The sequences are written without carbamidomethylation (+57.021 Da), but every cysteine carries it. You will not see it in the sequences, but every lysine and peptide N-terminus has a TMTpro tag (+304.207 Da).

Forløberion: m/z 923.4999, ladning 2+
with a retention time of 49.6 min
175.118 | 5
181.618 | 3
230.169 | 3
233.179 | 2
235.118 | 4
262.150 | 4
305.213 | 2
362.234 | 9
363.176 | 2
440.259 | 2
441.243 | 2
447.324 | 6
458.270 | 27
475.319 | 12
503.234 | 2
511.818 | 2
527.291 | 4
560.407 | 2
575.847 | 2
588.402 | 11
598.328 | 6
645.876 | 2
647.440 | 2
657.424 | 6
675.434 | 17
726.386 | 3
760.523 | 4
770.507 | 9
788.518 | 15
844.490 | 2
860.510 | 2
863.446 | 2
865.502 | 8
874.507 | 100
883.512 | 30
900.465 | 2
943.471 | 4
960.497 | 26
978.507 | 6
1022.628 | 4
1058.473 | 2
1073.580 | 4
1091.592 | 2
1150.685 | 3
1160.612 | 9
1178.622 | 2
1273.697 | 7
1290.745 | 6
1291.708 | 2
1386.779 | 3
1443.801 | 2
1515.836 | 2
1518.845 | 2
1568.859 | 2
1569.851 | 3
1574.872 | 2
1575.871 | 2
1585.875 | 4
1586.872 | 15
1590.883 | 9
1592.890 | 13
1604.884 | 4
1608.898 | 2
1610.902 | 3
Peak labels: 175.118 (y1 +R); 262.150 (y2 +S); 458.270 (y4 +PV); 1058.473 (y9); 362.234 (b1 +G); 475.319 (b2 +I); 588.402 (b3 +L); 675.434 (b4 +S); 788.518 (b5 +L); 1022.628 (b7 +PH); 511.818 (b7²⁺); 1150.685 (b8 +Q); 575.847 (b8²⁺); 440.259 (y4-H2O); 441.243 (y4-NH3); 527.291 (y5-H3PO4); 598.328 (y6-H3PO4); 726.386 (y7-H3PO4); 863.446 (y8-H3PO4); 960.497 (y9-H3PO4); 1073.580 (y10-H3PO4); 1160.612 (y11-H3PO4); 1273.697 (y12-H3PO4); 1386.779 (y13-H3PO4); 657.424 (b4-H2O); 770.507 (b5-H2O); 1290.745 (b10-H3PO4); 645.876 (b10-H3PO4²⁺); 447.324 (a2); 560.407 (a3); 647.440 (a4); 760.523 (a5); 874.507 (prec-H3PO4²⁺); 235.118 (internal PH); 363.176 (internal PHQ); 305.213 (cleaved tag)
Suggested sequence: GILSLPHQAS[+79.9663]PVSR, 0.99
Explained intensity: 71%
Backbone bonds with an ion: 10 of 13
Taxon: Homo sapiens
Observed mass: 1844.985 Da
Order not shown by the fragments: P6-H7, A9-S10, P11-V12

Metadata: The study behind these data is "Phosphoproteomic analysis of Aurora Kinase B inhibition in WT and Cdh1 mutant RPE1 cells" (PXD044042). Source organism: Homo sapiens. Sample details: strain: RPE1; material: cells; tmt mix: wild type and Cdh1 mutant, barasertib and untreated. enzyme=trypsin. Measured on Orbitrap Eclipse (HCD).